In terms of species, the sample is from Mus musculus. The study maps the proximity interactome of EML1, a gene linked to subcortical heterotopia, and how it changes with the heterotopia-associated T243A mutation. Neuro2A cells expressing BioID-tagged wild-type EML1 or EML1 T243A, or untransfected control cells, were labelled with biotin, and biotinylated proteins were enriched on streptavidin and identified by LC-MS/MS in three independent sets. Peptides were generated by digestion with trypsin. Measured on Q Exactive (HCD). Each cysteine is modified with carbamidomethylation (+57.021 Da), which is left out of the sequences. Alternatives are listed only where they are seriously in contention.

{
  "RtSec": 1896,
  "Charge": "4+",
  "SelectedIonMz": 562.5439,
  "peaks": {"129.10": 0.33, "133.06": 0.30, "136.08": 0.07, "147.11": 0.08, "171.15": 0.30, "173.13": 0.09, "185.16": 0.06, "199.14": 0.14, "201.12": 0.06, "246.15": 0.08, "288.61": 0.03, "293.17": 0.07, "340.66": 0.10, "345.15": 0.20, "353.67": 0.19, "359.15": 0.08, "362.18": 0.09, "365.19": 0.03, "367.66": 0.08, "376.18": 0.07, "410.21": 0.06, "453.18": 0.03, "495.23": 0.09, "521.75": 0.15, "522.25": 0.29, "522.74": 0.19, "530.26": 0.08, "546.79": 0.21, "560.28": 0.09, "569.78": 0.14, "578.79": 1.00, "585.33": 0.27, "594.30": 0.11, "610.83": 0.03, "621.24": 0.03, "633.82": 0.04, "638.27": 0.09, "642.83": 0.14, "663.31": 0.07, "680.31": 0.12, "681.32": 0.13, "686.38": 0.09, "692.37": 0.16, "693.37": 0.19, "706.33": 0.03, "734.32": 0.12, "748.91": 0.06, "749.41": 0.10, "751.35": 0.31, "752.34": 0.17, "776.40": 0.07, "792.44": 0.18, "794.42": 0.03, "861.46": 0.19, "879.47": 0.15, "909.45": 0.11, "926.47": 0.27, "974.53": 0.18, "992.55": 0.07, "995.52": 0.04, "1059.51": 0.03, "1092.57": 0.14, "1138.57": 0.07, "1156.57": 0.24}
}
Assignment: INHSNNAIVKPPEM[Oxidation]TPQAAAK
Conf.: 99%
Lower-ranked matches: -
Modifications: oxidation on M14 | Elemental formula: C96H159N29O31S | Calculated monoisotopic mass: 2246.1478 Da | Mass error: -0.6 ppm | Intensity explained: 49% | Backbone bonds with an ion: 10 of 20 | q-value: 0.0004 | Protein match: Splicing regulatory glutamine/lysine-rich protein 1 (Srek1, Q8BZX4) | Residues: 140-160 | Organism: Mus musculus | Neutral mass: 2246.146 Da | Order not fixed by the main ion series: I1-H3, S4-N6, P12-M14, P16-A20
Identified fragments: 129.10: y1-H2O, 147.11: y1, 201.12: y2-NH3, 293.17: y6^2, 340.66: b6^2, 365.19: b3, 367.66: b7-NH3^2, 376.18: b7^2, 521.75: y10-NH3^2, 530.26: y10^2, 546.79: y11-CH4SO^2, 569.78: y11-H2O^2, 578.79: y11^2, 585.33: y6, 610.83: y12-CH4SO^2, 633.82: y12-H2O^2, 642.83: y12^2, 680.31: b6, 686.38: y7, 692.37: y13^2, 734.32: b7-NH3, 748.91: y14^2, 749.41: y14^2 M+1, 751.35: b7, 995.52: y10-CH4SO, 1059.51: y10, 1092.57: y11-CH4SO, 1138.57: y11-H2O, 1156.57: y11